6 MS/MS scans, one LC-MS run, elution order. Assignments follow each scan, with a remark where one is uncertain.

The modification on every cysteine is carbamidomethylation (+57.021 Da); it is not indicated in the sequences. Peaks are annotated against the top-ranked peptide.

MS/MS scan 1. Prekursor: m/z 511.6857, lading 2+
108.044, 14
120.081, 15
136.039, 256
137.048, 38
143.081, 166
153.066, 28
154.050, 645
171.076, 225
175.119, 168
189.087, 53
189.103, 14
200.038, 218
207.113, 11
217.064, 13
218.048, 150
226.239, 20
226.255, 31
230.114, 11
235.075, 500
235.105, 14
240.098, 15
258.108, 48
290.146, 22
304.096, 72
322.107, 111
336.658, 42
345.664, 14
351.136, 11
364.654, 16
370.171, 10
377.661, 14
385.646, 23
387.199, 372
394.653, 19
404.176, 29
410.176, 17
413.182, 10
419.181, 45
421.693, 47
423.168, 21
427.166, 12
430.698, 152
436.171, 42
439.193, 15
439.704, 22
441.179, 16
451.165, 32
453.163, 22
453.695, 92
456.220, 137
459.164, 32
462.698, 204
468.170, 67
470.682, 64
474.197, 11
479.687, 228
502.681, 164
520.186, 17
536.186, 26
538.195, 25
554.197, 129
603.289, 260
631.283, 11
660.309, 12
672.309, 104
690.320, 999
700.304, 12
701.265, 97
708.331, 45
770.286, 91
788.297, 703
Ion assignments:
| m/z | ion |
|---|---|
| 175.119 | y(1)+ +R |
| 290.146 | y(2)+ +D |
| 387.199 | y(3)+ +P |
| 554.197 | y(4)+ +S(ph) |
| 701.265 | y(5)+ +F |
| 351.136 | y(5)++ |
| 788.297 | y(6)+ +S |
| 394.653 | y(6)++ |
| 468.170 | y(7)++ +M(ox) |
| 235.075 | b(2)+ +SM(ox) |
| 322.107 | b(3)+ +S |
| 370.171 | y(3)-NH3+ |
| 456.220 | y(4)-H3PO4+ |
| 536.186 | y(4)-H2O+ |
| 603.289 | y(5)-H3PO4+ |
| 690.320 | y(6)-H3PO4+ |
| 770.286 | y(6)-H2O+ |
| 345.664 | y(6)-H3PO4++ |
| 385.646 | y(6)-H2O++ |
| 419.181 | y(7)-H3PO4++ |
| 436.171 | y(7)-CH4SO++ |
| 459.164 | y(7)-H2O++ |
| 171.076 | b(2)-CH4SO+ |
| 217.064 | b(2)-H2O+ |
| 258.108 | b(3)-CH4SO+ |
| 304.096 | b(3)-H2O+ |
| 451.165 | b(4)-H2O+ |
| 538.195 | b(5)-H3PO4+ |
| 462.698 | p-H3PO4++ |
| 479.687 | p-CH4SO++ |
| 502.681 | p-H2O++ |
| 207.113 | internal SF-CO |
| 235.105 | internal SF |
| 120.081 | F immonium |
Matches:
1. SM(ox)SFS(ph)PDR [0.99]
Modifications: oxidation on M2 and phosphorylation on S5 | Monoisotopic mass: 1021.3576 Da | Intensity explained: 67% | Bonds covered: 7 of 7 | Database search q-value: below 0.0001

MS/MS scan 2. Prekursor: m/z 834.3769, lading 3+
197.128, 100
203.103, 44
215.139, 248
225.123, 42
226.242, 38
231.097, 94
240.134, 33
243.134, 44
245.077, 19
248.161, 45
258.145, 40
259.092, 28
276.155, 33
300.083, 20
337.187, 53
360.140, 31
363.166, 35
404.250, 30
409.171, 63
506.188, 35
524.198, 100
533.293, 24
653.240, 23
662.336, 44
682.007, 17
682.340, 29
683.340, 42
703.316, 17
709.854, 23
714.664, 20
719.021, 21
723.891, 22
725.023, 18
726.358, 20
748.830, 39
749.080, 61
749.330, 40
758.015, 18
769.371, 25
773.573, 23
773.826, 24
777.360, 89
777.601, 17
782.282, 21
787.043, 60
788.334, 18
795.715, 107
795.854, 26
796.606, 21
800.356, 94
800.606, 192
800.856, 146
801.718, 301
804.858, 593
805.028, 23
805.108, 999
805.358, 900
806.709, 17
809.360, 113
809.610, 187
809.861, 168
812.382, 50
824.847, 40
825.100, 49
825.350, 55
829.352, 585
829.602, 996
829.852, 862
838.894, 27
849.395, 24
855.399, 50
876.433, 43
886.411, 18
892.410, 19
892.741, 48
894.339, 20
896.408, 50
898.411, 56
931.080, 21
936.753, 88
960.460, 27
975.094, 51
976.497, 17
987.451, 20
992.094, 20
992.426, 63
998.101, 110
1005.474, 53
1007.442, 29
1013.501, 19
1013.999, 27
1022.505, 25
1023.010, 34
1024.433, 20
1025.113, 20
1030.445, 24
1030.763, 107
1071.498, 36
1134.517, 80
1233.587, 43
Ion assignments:
| m/z | ion |
|---|---|
| 248.161 | y(2)+ +TK |
| 987.451 | y(17)++ |
| 1071.498 | y(19)++ +PA |
| 714.664 | y(19)+++ |
| 231.097 | b(2)+ +TE |
| 360.140 | b(3)+ +E |
| 886.411 | b(8)+ |
| 1022.505 | y(19)-H3PO4++ |
| 203.103 | a(2)+ |
| 801.718 | p-H3PO4+++ |
| 1023.010 | y(19)-H3PO4++ M+1 |
Matches:
1. TEEPAKTEGTS(ph)GEKEEIVEETK [0.55]
2. TEEPAKTEGT(ph)SGEKEEIVEETK [0.30]
The peaks do not settle the modification site.

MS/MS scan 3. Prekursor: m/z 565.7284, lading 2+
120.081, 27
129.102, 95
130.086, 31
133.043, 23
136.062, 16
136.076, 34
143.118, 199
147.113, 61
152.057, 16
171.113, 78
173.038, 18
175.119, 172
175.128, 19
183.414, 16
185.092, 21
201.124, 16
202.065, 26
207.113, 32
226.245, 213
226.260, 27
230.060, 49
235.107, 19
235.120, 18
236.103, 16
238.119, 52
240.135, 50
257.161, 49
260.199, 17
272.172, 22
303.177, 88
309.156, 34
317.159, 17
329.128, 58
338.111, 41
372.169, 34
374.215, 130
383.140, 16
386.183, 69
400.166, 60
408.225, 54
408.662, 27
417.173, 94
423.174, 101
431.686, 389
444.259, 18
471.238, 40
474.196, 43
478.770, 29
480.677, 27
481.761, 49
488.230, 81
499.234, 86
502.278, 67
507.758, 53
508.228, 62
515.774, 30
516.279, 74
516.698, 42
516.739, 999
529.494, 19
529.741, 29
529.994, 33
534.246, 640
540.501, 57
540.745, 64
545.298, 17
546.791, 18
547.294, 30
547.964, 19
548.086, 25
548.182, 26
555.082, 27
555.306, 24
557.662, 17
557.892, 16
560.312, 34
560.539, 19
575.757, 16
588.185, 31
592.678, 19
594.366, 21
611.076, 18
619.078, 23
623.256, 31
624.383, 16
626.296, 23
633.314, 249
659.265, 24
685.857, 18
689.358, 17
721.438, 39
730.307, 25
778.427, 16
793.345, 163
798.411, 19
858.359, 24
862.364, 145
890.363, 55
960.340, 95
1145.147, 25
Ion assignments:
| m/z | ion |
|---|---|
| 175.119 | y(1)+ +R |
| 303.177 | y(2)+ +Q |
| 374.215 | y(3)+ +A |
| 534.246 | y(4)+ +C |
| 633.314 | y(5)+ +V |
| 317.159 | y(5)++ |
| 793.345 | y(6)+ +C |
| 960.340 | y(7)+ +S(ph) |
| 480.677 | y(7)++ |
| 171.113 | b(2)+ +GL |
| 338.111 | b(3)+ +S(ph) |
| 862.364 | y(7)-H3PO4+ |
| 431.686 | y(7)-H3PO4++ |
| 488.230 | y(8)-H3PO4++ |
| 240.135 | b(3)-H3PO4+ |
| 400.166 | b(4)-H3PO4+ |
| 499.234 | b(5)-H3PO4+ |
| 659.265 | b(6)-H3PO4+ |
| 730.307 | b(7)-H3PO4+ |
| 858.359 | b(8)-H3PO4+ |
| 143.118 | a(2)+ |
| 516.739 | p-H3PO4++ |
| 133.043 | C(cam) immonium |
Matches:
1. GLS(ph)CVCAQR [0.99]
Modifications: phosphorylation on S3 | Monoisotopic mass: 1129.4410 Da | Intensity explained: 58% | Bonds covered: 7 of 8 | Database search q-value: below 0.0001

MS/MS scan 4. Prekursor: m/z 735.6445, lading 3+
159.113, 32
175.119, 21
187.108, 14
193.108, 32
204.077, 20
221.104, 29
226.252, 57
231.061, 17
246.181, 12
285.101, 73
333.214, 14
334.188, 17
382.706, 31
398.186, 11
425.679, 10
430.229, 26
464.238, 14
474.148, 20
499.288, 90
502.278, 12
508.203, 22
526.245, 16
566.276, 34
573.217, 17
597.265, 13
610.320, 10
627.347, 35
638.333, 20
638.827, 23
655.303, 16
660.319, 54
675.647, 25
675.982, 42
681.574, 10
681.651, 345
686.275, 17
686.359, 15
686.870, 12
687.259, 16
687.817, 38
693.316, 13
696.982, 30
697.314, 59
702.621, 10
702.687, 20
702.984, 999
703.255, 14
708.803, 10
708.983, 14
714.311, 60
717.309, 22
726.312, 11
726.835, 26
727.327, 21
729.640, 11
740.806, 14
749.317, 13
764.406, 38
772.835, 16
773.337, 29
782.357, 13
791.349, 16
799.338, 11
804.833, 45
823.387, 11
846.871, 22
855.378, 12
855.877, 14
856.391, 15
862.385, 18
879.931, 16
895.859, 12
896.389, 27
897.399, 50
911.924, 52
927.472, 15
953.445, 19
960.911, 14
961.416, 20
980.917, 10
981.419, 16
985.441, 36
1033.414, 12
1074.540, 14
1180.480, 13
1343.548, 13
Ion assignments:
| m/z | ion |
|---|---|
| 246.181 | y(2)+ +VK |
| 333.214 | y(3)+ +S |
| 597.265 | y(5)+ +PS(ph) |
| 862.385 | y(7)+ +HQ |
| 960.911 | y(16)++ |
| 285.101 | b(2)+ +HM(ox) |
| 398.186 | b(3)+ +I |
| 526.245 | b(4)+ +Q |
| 799.338 | b(7)+ +EGS |
| 1033.414 | b(9)+ +SM(ox) |
| 1180.480 | b(10)+ +F |
| 1343.548 | b(11)+ +Y |
| 740.806 | b(12)++ +H |
| 804.833 | b(13)++ +Q |
| 499.288 | y(5)-H3PO4+ |
| 627.347 | y(6)-H3PO4+ |
| 764.406 | y(7)-H3PO4+ |
| 382.706 | y(7)-H3PO4++ |
| 927.472 | y(8)-H3PO4+ |
| 464.238 | y(8)-H3PO4++ |
| 1074.540 | y(9)-H3PO4+ |
| 726.835 | y(13)-H3PO4++ |
| 791.349 | y(14)-H3PO4++ |
| 855.378 | y(15)-H3PO4++ |
| 895.859 | y(15)-NH3++ |
| 911.924 | y(16)-H3PO4++ |
| 985.441 | y(17)-H3PO4++ |
| 221.104 | b(2)-CH4SO+ |
| 334.188 | b(3)-CH4SO+ |
| 508.203 | b(9)-H2O++ |
| 980.917 | b(17)-H3PO4++ |
| 702.984 | p-H3PO4+++ |
| 714.311 | p-CH4SO+++ |
| 729.640 | p-H2O+++ |
| 159.113 | internal SV-CO |
| 187.108 | internal SV |
| 855.877 | y(15)-H3PO4++ M+1 |
| 961.416 | y(16)++ M+1 |
| 981.419 | b(17)-H3PO4++ M+1 |
Matches:
1. HM(ox)IQEGSSM(ox)FYHQPS(ph)SVK [0.80]
2. HM(ox)IQEGSSM(ox)FYHQPSS(ph)VK [0.15]
The peaks do not settle the modification site.

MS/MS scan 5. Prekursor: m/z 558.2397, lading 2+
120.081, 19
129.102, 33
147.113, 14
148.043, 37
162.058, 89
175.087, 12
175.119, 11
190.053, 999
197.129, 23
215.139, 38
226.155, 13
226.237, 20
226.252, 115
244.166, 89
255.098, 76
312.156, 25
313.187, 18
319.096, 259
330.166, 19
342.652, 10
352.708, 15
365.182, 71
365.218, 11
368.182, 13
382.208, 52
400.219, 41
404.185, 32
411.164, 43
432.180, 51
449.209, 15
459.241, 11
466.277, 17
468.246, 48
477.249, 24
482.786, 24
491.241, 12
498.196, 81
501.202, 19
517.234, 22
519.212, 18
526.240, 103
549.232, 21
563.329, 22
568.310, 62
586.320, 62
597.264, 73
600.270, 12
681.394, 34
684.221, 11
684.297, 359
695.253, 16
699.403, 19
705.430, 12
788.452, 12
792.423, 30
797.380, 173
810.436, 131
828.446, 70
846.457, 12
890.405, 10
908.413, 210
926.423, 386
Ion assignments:
| m/z | ion |
|---|---|
| 147.113 | y(1)+ +K |
| 244.166 | y(2)+ +P |
| 411.164 | y(3)+ +S(ph) |
| 498.196 | y(4)+ +S |
| 597.264 | y(5)+ +V |
| 684.297 | y(6)+ +S |
| 342.652 | y(6)++ |
| 797.380 | y(7)+ +L |
| 926.423 | y(8)+ +E |
| 190.053 | b(1)+ +(ac)-M(ox) |
| 319.096 | b(2)+ +E |
| 432.180 | b(3)+ +L |
| 519.212 | b(4)+ +S |
| 129.102 | y(1)-H2O+ |
| 226.155 | y(2)-H2O+ |
| 313.187 | y(3)-H3PO4+ |
| 400.219 | y(4)-H3PO4+ |
| 586.320 | y(6)-H3PO4+ |
| 699.403 | y(7)-H3PO4+ |
| 828.446 | y(8)-H3PO4+ |
| 908.413 | y(8)-H2O+ |
| 255.098 | b(2)-CH4SO+ |
| 368.182 | b(3)-CH4SO+ |
| 501.202 | b(4)-H2O+ |
| 600.270 | b(5)-H2O+ |
| 162.058 | a(1)+ |
| 404.185 | a(3)+ |
| 526.240 | p-CH4SO++ |
| 549.232 | p-H2O++ |
| 312.156 | internal ELS-H2O |
| 330.166 | internal ELS |
Matches:
1. (ac)-M(ox)ELSVSS(ph)PK [0.98]
Modifications: acetylation on the N-terminus, oxidation on M1 and phosphorylation on S7 | Monoisotopic mass: 1114.4617 Da | Intensity explained: 78% | Bonds covered: 8 of 8 | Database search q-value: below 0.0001

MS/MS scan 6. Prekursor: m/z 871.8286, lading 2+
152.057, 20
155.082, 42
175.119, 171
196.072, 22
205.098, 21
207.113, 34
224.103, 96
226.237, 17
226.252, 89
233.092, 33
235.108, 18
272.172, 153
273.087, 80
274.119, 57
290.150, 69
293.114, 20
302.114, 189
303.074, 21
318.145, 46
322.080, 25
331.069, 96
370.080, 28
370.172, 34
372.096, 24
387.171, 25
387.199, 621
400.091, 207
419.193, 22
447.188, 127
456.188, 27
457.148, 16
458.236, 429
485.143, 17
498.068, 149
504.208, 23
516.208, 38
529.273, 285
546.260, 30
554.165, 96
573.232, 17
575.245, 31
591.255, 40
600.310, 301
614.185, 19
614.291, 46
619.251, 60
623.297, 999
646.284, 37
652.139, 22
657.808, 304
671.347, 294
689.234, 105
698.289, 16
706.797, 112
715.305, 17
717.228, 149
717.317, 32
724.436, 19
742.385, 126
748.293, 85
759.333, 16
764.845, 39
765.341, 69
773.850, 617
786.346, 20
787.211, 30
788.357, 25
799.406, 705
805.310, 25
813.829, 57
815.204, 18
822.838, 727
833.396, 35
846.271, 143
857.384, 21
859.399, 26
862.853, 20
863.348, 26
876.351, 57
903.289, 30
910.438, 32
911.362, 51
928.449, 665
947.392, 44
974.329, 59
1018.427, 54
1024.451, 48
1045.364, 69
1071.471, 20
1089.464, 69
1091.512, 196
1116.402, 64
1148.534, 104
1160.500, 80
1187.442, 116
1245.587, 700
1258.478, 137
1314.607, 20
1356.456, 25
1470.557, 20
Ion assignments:
| m/z | ion |
|---|---|
| 175.119 | y(1)+ +R |
| 290.150 | y(2)+ +D |
| 387.199 | y(3)+ +P |
| 458.236 | y(4)+ +A |
| 529.273 | y(5)+ +A |
| 600.310 | y(6)+ +A |
| 671.347 | y(7)+ +A |
| 742.385 | y(8)+ +A |
| 799.406 | y(9)+ +G |
| 928.449 | y(10)+ +E |
| 1091.512 | y(11)+ +Y |
| 546.260 | y(11)++ |
| 1148.534 | y(12)+ +G |
| 1245.587 | y(13)+ +P |
| 623.297 | y(13)++ |
| 706.797 | y(14)++ +S(ph) |
| 331.069 | b(2)+ +S(ph)Y |
| 498.068 | b(3)+ +S(ph) |
| 652.139 | b(5)+ +PG |
| 815.204 | b(6)+ +Y |
| 1356.456 | b(13)+ |
| 370.172 | y(3)-NH3+ |
| 910.438 | y(10)-H2O+ |
| 614.291 | y(13)-H2O++ |
| 1314.607 | y(14)-H3PO4+ |
| 657.808 | y(14)-H3PO4++ |
| 698.289 | y(14)-NH3++ |
| 233.092 | b(2)-H3PO4+ |
| 400.091 | b(3)-H3PO4+ |
| 554.165 | b(5)-H3PO4+ |
| 717.228 | b(6)-H3PO4+ |
| 846.271 | b(7)-H3PO4+ |
| 903.289 | b(8)-H3PO4+ |
| 974.329 | b(9)-H3PO4+ |
| 1045.364 | b(10)-H3PO4+ |
| 1116.402 | b(11)-H3PO4+ |
| 1187.442 | b(12)-H3PO4+ |
| 1258.478 | b(13)-H3PO4+ |
| 1470.557 | b(15)-H3PO4+ |
| 303.074 | a(2)+ |
| 787.211 | a(6)+ |
| 822.838 | p-H3PO4++ |
| 155.082 | internal PG |
| 293.114 | internal YE |
| 318.145 | internal PGY |
| 322.080 | internal S(ph)PG |
| 447.188 | internal PGYE |
| 485.143 | internal YS(ph)PG |
| 504.208 | internal PGYEG |
| 575.245 | internal PGYEGA |
Matches:
1. S(ph)YS(ph)PGYEGAAAAAPDR [0.95]
Modifications: phosphorylation on S1 and phosphorylation on S3 | Monoisotopic mass: 1741.6386 Da | Intensity explained: 76% | Bonds covered: 14 of 15 | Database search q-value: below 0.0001

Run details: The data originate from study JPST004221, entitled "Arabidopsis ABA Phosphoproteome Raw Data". In terms of species, the sample is from Arabidopsis thaliana. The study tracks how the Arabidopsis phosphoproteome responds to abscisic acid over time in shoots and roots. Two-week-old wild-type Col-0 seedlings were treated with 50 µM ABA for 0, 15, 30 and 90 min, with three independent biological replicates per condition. Sample conditions: strain: Col-0; genotype: wild type; material: shoot; treatment: abscisic acid (ABA); dose: 50 µM; time: 90 min; extract: phosphopeptide enrichment (HAMMOC). Proteolysis: trypsin. Fragmentation: HCD; instrument: Q Exactive.